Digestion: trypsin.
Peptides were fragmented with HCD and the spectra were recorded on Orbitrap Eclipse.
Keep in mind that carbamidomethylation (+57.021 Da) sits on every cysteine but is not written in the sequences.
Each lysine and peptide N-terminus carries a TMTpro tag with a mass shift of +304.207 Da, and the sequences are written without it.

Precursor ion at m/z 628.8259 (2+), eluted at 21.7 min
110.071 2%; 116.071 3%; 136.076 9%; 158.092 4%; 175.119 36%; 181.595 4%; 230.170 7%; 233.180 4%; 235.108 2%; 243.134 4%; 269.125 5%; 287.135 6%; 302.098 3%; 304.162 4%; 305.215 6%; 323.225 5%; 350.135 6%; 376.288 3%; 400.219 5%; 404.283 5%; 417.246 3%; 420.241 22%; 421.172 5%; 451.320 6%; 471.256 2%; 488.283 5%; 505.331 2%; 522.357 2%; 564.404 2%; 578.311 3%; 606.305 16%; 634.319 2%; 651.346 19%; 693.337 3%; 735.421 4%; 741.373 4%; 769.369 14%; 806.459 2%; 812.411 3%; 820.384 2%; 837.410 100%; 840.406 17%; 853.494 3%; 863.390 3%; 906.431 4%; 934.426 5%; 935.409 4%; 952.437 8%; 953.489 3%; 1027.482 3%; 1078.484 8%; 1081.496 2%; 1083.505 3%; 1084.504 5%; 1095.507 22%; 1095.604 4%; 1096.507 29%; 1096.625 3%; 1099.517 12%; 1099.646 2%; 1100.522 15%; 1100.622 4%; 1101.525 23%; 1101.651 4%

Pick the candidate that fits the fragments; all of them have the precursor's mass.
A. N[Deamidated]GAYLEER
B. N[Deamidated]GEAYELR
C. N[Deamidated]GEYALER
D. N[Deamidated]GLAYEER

C: N[Deamidated]GEYALER.

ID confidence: firm, 99%
Labelled peaks:
| m/z | ion |
|---|---|
| 136.076 | imm Y |
| 158.092 | y1-NH3 |
| 175.119 | y1 |
| 235.108 | int(YA) |
| 243.134 | int(LE) |
| 287.135 | y2-NH3 |
| 304.162 | y2 |
| 305.215 | cleaved tag |
| 350.135 | int(GEY) |
| 400.219 | y3-NH3 |
| 417.246 | y3 |
| 420.241 | b1 |
| 421.172 | int(GEYA) |
| 471.256 | y4-NH3 |
| 488.283 | y4 |
| 578.311 | a3 |
| 606.305 | b3 |
| 634.319 | y5-NH3 |
| 651.346 | y5 |
| 741.373 | a4 |
| 769.369 | b4 |
| 812.411 | a5 |
| 820.384 | y7-NH3 |
| 837.410 | y7 |
| 840.406 | b5 |
| 953.489 | b6 |